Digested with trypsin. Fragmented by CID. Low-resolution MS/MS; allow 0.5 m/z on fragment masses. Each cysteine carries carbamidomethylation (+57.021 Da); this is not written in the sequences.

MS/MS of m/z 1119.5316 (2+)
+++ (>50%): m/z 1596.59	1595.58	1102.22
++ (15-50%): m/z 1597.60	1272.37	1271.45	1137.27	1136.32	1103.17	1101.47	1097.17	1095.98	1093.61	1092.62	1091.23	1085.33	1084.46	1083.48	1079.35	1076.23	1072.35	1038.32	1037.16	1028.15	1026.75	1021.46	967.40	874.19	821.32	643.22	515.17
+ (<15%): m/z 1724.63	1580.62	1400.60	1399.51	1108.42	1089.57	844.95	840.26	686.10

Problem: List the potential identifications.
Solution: SVQEAQPVQYSSLTEEEWK
Est. probability: 99%
Other candidates: none found

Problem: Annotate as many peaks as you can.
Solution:
| m/z | ion |
|---|---|
| 515.17 | b5 |
| 643.22 | b6 |
| 821.32 | y6 or b8-H2O |
| 967.40 | b9 |
| 1021.46 | y8 |
| 1026.75 | y17^2+ |
| 1076.23 | y18^2+ |
| 1108.42 | y9 |
| 1271.45 | y10 |
| 1399.51 | y11 |
| 1595.58 | y13 |

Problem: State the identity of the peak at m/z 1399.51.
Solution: mz=1399.51; ion=y11; description=the last 11 residues (QYSSLTEEEWK), charge 1+